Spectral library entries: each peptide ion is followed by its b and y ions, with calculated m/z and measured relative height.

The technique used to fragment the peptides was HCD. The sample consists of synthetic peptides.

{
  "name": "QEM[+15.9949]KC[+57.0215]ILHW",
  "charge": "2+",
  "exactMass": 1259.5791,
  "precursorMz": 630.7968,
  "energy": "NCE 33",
  "masses": [205.097, 258.108, 342.156, 405.144, 428.729, 455.240, 502.246, 528.752, 568.324, 728.355, 806.354, 856.450, 919.438, 1003.485, 1132.528],
  "heights": [283, 106, 1000, 56, 36, 154, 111, 207, 67, 230, 64, 166, 63, 114, 32],
  "assignment": ["y1", "b2", "y2", "b3", "y6++", "y3", "y7++", "b8++", "y4", "y5", "b6", "y6", "b7", "y7", "y8"]
}

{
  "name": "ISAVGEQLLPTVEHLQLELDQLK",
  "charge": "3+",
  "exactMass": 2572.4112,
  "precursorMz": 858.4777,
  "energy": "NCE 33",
  "masses": [147.113, 201.123, 260.197, 272.160, 373.208, 388.255, 503.282, 616.366, 618.851, 683.372, 685.352, 732.906, 745.409, 798.436, 858.493, 986.552, 1073.591, 1099.636, 1102.102, 1236.695, 1365.737, 1464.806],
  "heights": [372, 233, 474, 229, 1000, 510, 396, 421, 264, 265, 451, 76, 416, 233, 907, 470, 102, 469, 265, 494, 354, 136],
  "assignment": ["y1", "b2", "y2", "b3", "y6++", "y3", "y4", "y5", "y10++", "y11++", "b7", "y12++", "y6", "b8", "y7", "y8", "y18++", "y9", "y19++", "y10", "y11", "y12"]
}

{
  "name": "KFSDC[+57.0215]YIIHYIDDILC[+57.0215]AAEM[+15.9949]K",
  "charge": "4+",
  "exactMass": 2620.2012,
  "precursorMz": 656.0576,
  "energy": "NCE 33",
  "masses": [147.113, 294.148, 363.151, 419.694, 494.228, 565.265, 582.779, 664.311, 720.853, 725.296, 778.366, 835.880, 838.380, 892.422, 914.408, 948.964, 1027.492],
  "heights": [85, 82, 52, 67, 170, 252, 50, 68, 84, 326, 115, 1000, 71, 252, 72, 92, 80],
  "assignment": ["y1", "y2", "y6++", "y7++", "y4", "y5", "b9++", "b10++", "b11++", "y6", "b12++", "b13++", "y7", "b14++", "b7", "b15++", "b8"]
}

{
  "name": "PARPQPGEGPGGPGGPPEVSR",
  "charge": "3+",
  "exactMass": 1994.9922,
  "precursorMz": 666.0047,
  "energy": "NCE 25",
  "masses": [169.097, 175.119, 262.151, 275.658, 294.161, 324.185, 325.198, 342.687, 352.696, 361.219, 371.198, 417.217, 445.728, 448.235, 476.746, 490.262, 494.254, 505.257, 522.765, 550.310, 551.275, 553.783, 582.294, 587.315, 599.802, 628.313, 646.815, 656.823, 684.367, 704.384, 705.350, 723.852, 741.389, 798.410, 818.397, 833.426, 836.408, 867.932, 890.448, 895.463, 911.448, 914.458, 949.977, 952.485, 1009.506, 1044.522, 1101.544, 1106.559, 1163.580, 1255.618, 1312.639, 1349.644],
  "heights": [14, 21, 64, 9, 5, 5, 115, 235, 24, 39, 31, 82, 161, 1000, 228, 10, 65, 6, 202, 234, 705, 477, 325, 99, 78, 165, 19, 439, 412, 31, 42, 228, 127, 135, 26, 189, 63, 25, 198, 403, 6, 15, 7, 69, 67, 83, 256, 31, 25, 11, 50, 6],
  "assignment": ["b2", "y1", "y2", "b5++", "y5++", "b6++", "b3", "y6++", "b7++", "y3", "y7++", "b8++", "b9++", "y9++", "y10++", "y4", "b10++", "y11++", "b11++", "b5", "b12++", "y12++", "y13++", "y5", "b13++", "b14++", "y14++", "b15++", "y6", "b7", "b16++", "y16++", "y7", "y8", "b18++", "b8", "y18++", "b19++", "b9", "y9", "b20++", "y19++", "y20++", "y10", "y11", "b11", "b12", "y12", "y13", "b14", "b15", "y15"]
}

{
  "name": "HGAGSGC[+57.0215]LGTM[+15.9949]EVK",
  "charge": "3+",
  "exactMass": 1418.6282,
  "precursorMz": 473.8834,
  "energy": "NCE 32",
  "masses": [147.113, 195.088, 234.104, 246.181, 266.125, 312.157, 314.119, 323.146, 340.668, 370.661, 375.224, 397.210, 410.178, 467.200, 522.259, 623.307, 627.230, 680.328, 740.314, 793.412, 797.336, 898.384, 953.443, 1174.462],
  "heights": [135, 123, 76, 148, 59, 34, 42, 87, 19, 8, 57, 27, 203, 505, 147, 187, 1000, 958, 47, 239, 27, 10, 9, 6],
  "assignment": ["y1", "b2", "b6++", "y2", "b3", "y5++", "b7++", "b4", "y6++", "b8++", "y3", "y7++", "b5", "b6", "y4", "y5", "b7", "y6", "b8", "y7", "b9", "b10", "y8", "b12"]
}

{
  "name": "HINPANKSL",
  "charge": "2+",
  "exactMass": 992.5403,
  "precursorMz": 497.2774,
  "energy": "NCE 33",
  "masses": [110.071, 132.102, 219.134, 231.627, 251.150, 267.145, 315.184, 347.229, 365.193, 388.214, 431.730, 461.272, 462.246, 532.309, 533.283, 629.362, 647.326, 743.405, 775.421, 856.489],
  "heights": [872, 81, 275, 31, 1000, 39, 23, 162, 707, 30, 309, 150, 92, 42, 512, 385, 466, 397, 146, 106],
  "assignment": ["imm H", "y1", "y2", "b4++", "b2", "b5++", "y6++", "y3", "b3", "b7++", "b8++", "y4", "b4", "y5", "b5", "y6", "b6", "y7", "b7", "y8"]
}

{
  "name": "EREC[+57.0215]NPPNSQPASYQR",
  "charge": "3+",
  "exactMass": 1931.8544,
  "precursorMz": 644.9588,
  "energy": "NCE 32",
  "masses": [175.119, 286.151, 303.178, 345.137, 361.185, 393.664, 415.194, 442.190, 466.241, 499.211, 542.727, 553.273, 574.278, 575.224, 606.757, 622.805, 624.310, 689.267, 721.363, 786.320, 849.421, 936.453, 997.416, 1050.496, 1084.448, 1147.549, 1212.506],
  "heights": [30, 25, 11, 42, 217, 50, 8, 28, 23, 47, 71, 103, 18, 42, 36, 165, 109, 643, 1000, 42, 47, 68, 69, 30, 30, 50, 67],
  "assignment": ["y1", "b2", "y2", "b5++", "y6++", "b6++", "b3", "b7++", "y3", "b8++", "b9++", "y4", "y10++", "b4", "b10++", "y11++", "y5", "b5", "y6", "b6", "y7", "y8", "b8", "y9", "b9", "y10", "b10"]
}

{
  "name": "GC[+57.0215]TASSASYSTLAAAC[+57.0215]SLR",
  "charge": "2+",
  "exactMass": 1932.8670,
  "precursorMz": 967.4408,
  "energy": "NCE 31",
  "masses": [175.119, 319.107, 390.144, 535.266, 606.303, 677.340, 748.377, 861.461, 962.509, 1049.541, 1212.604, 1299.636, 1370.673, 1457.705, 1544.737, 1615.774],
  "heights": [192, 146, 85, 149, 279, 342, 506, 325, 327, 890, 456, 1000, 475, 520, 368, 105],
  "assignment": ["y1", "b3", "b4", "y4", "y5", "y6", "y7", "y8", "y9", "y10", "y11", "y12", "y13", "y14", "y15", "y16"]
}

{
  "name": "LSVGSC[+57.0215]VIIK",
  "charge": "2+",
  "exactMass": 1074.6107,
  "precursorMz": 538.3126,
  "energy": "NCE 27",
  "masses": [147.113, 201.123, 260.197, 357.213, 373.281, 438.255, 481.771, 632.380, 719.412, 776.433, 816.428, 875.502, 962.534],
  "heights": [251, 523, 101, 46, 40, 453, 55, 66, 176, 1000, 59, 551, 392],
  "assignment": ["y1", "b2", "y2", "b4", "y3", "y8++", "y9++", "y5", "y6", "y7", "b8", "y8", "y9"]
}

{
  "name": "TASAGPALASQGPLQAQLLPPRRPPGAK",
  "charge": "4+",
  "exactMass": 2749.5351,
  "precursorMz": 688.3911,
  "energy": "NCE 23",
  "masses": [147.113, 173.092, 260.124, 331.161, 388.183, 467.621, 469.277, 485.235, 488.296, 510.307, 544.838, 556.273, 580.353, 599.360, 601.380, 642.046, 665.409, 669.357, 671.057, 694.736, 700.928, 732.431, 740.394, 764.957, 788.461, 807.468, 821.499, 827.426, 831.147, 860.157, 870.026, 898.536, 955.484, 962.566, 1006.082, 1012.506, 1041.600, 1098.142, 1133.661],
  "heights": [6, 346, 64, 37, 47, 7, 16, 7, 188, 10, 32, 103, 286, 202, 27, 72, 81, 170, 127, 83, 249, 35, 100, 210, 202, 186, 75, 20, 74, 316, 694, 1000, 18, 219, 296, 38, 207, 34, 6],
  "assignment": ["y1", "b2", "b3", "b4", "b5", "y13+++", "y5", "b6", "y9++", "y14+++", "y10++", "b7", "y16+++", "y17+++", "y11++", "y18+++", "y12++", "b8", "y19+++", "y20+++", "y13++", "y21+++", "b9", "y14++", "y23+++", "y24+++", "y15++", "b10", "y25+++", "y26+++", "y16++", "y17++", "b11", "y18++", "y19++", "b12", "y20++", "y21++", "y22++"]
}

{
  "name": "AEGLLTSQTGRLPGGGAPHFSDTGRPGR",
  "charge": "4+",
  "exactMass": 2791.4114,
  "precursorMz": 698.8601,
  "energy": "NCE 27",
  "masses": [175.119, 201.087, 243.151, 258.108, 322.185, 371.193, 484.277, 496.749, 522.590, 557.796, 560.285, 565.279, 585.324, 612.319, 613.805, 631.326, 643.363, 665.009, 672.356, 677.834, 706.345, 707.695, 734.856, 736.705, 748.397, 758.390, 770.388, 783.382, 800.415, 808.083, 822.082, 845.422, 845.777, 864.784, 1227.669],
  "heights": [25, 194, 20, 291, 92, 180, 63, 11, 122, 57, 12, 9, 28, 17, 54, 85, 26, 109, 33, 14, 25, 147, 52, 406, 17, 16, 1000, 257, 23, 724, 114, 38, 74, 387, 14],
  "assignment": ["y1", "b2", "y4++", "b3", "y6++", "b4", "b5", "y9++", "y16+++", "b11++", "y17+++", "y10++", "b6", "y18+++", "y11++", "y19+++", "y6", "y20+++", "b7", "y13++", "y14++", "y21+++", "y15++", "y22+++", "b16++", "y7", "y23+++", "y16++", "b8", "y24+++", "b25+++", "y8", "y25+++", "y26+++", "b12"]
}

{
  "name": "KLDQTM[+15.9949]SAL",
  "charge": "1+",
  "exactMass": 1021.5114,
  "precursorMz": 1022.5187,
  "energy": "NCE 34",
  "masses": [242.186, 357.213, 437.206, 485.272, 538.254, 586.320, 666.313, 733.355, 820.387, 891.424],
  "heights": [191, 1000, 212, 727, 279, 668, 239, 475, 329, 911],
  "assignment": ["b2", "b3", "y4", "b4", "y5", "b5", "y6", "b6", "b7", "b8"]
}